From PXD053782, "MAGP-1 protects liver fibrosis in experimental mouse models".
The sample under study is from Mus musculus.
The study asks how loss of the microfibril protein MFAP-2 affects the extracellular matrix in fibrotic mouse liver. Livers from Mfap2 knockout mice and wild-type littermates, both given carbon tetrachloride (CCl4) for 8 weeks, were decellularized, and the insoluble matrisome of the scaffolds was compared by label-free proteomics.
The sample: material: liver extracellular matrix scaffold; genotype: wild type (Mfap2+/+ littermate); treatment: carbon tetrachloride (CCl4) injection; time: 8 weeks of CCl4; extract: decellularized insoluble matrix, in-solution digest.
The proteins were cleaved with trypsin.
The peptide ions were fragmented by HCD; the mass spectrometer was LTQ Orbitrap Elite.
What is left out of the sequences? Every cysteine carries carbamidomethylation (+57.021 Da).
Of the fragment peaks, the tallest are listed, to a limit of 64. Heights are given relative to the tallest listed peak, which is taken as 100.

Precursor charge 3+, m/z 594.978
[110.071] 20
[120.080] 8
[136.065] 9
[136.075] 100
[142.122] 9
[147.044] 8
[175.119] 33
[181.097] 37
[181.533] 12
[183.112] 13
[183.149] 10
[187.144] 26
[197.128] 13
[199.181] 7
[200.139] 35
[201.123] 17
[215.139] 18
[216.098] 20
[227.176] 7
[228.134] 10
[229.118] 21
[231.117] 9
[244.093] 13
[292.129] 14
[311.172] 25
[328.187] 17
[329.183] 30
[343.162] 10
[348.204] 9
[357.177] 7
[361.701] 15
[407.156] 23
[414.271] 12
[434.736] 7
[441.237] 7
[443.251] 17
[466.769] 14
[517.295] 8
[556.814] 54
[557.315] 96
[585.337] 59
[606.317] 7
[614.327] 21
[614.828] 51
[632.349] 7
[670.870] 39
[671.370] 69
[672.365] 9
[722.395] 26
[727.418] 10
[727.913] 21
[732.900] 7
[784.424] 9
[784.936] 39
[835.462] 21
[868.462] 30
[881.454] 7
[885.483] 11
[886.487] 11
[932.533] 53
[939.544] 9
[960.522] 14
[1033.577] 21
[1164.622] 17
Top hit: YQDLVMTPIHPALER
Est. probability: 99%
Not ruled out: none
Modified residues: none
Formula: C80H127N21O23S
Monoisotopic mass: 1781.9134 Da
Matched intensity: 32%
Backbone bonds with an ion: 9 of 14
Peaks accounted for:
[110.071] 20 = H immonium
[120.080] 8 = n/a
[136.065] 9 = n/a
[136.075] 100 = Y immonium
[142.122] 9 = n/a
[147.044] 8 = n/a
[175.119] 33 = y1
[181.097] 37 = n/a
[181.533] 12 = n/a
[183.112] 13 = n/a
[183.149] 10 = n/a
[187.144] 26 = n/a
[197.128] 13 = n/a
[199.181] 7 = n/a
[200.139] 35 = n/a
[201.123] 17 = n/a
[215.139] 18 = n/a
[216.098] 20 = n/a
[227.176] 7 = n/a
[228.134] 10 = n/a
[229.118] 21 = n/a
[231.117] 9 = n/a
[244.093] 13 = n/a
[292.129] 14 = b2
[311.172] 25 = n/a
[328.187] 17 = int. DLV
[329.183] 30 = n/a
[343.162] 10 = n/a
[348.204] 9 = int. PIH
[357.177] 7 = int. QDL
[361.701] 15 = y6^2
[407.156] 23 = b3
[414.271] 12 = n/a
[434.736] 7 = n/a
[441.237] 7 = n/a
[443.251] 17 = n/a
[466.769] 14 = y8^2
[517.295] 8 = y9^2
[556.814] 54 = n/a
[557.315] 96 = n/a
[585.337] 59 = y5
[606.317] 7 = n/a
[614.327] 21 = n/a
[614.828] 51 = n/a
[632.349] 7 = y11^2
[670.870] 39 = n/a
[671.370] 69 = n/a
[672.365] 9 = n/a
[722.395] 26 = y6
[727.418] 10 = n/a
[727.913] 21 = n/a
[732.900] 7 = n/a
[784.424] 9 = n/a
[784.936] 39 = n/a
[835.462] 21 = n/a
[868.462] 30 = n/a
[881.454] 7 = n/a
[885.483] 11 = n/a
[886.487] 11 = n/a
[932.533] 53 = y8
[939.544] 9 = n/a
[960.522] 14 = n/a
[1033.577] 21 = y9
[1164.622] 17 = y10